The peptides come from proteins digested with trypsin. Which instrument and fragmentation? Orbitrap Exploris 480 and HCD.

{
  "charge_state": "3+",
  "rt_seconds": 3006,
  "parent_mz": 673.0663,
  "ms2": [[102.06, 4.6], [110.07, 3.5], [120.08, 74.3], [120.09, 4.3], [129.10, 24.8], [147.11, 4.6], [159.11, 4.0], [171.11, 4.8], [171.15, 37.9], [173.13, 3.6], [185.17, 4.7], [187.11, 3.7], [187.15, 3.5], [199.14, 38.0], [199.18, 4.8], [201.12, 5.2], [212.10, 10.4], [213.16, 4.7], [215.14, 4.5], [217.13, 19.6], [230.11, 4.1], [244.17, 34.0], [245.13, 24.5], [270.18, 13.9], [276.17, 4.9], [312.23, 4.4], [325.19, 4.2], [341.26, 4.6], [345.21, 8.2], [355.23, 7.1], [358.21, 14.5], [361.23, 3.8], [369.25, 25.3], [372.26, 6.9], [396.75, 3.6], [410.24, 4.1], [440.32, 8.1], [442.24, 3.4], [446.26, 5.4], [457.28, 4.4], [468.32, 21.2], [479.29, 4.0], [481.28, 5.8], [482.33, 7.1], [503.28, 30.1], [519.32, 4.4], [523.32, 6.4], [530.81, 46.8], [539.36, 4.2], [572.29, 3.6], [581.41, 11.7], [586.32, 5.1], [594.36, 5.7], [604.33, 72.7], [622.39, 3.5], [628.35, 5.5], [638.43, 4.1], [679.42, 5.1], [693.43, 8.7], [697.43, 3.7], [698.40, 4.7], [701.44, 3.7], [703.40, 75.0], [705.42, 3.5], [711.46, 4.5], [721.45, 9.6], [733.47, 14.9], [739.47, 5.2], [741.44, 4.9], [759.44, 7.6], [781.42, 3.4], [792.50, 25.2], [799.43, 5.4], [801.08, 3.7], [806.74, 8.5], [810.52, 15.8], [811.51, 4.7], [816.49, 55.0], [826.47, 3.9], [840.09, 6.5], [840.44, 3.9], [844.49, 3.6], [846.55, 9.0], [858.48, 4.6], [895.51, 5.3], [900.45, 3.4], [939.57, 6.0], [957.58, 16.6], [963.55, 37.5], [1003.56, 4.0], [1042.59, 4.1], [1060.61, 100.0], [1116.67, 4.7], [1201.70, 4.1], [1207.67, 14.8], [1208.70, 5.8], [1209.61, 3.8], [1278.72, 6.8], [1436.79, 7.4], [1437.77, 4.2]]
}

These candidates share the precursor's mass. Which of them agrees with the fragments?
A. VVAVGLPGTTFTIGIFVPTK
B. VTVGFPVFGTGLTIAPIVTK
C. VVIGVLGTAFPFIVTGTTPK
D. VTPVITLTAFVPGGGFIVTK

The answer is C, VVIGVLGTAFPFIVTGTTPK. Matched b and y ions stand at 9 for A, 2 for B, 23 for C and 2 for D.

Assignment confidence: 0.99
Identified fragments:
mz,ion
120.08,immonium F
129.10,y1-H2O
147.11,y1
171.11,internal-IG
171.15,a2
173.13,internal-VT-CO
185.17,internal-VI-CO
199.14,b2
201.12,internal-VT
212.10,internal-GTA-H2O
213.16,internal-VI
217.13,internal-FP-CO
230.11,internal-GTA
244.17,y2
245.13,internal-FP
270.18,internal-VIG
312.23,b3
341.26,a4
345.21,y3
358.21,internal-PFI
369.25,b4
440.32,a5
446.26,y4
457.28,internal-PFIV
468.32,b5
503.28,y5
530.81,y10++
581.41,b6
586.32,y6-H2O
604.33,y6
638.43,b7
703.40,y7
739.47,b8
792.50,b9-H2O
816.49,y8
939.57,b10-H2O
957.58,b10
963.55,y9
1042.59,y10-H2O
1060.61,y10
1201.70,b12
1207.67,y11
1278.72,y12
1436.79,y14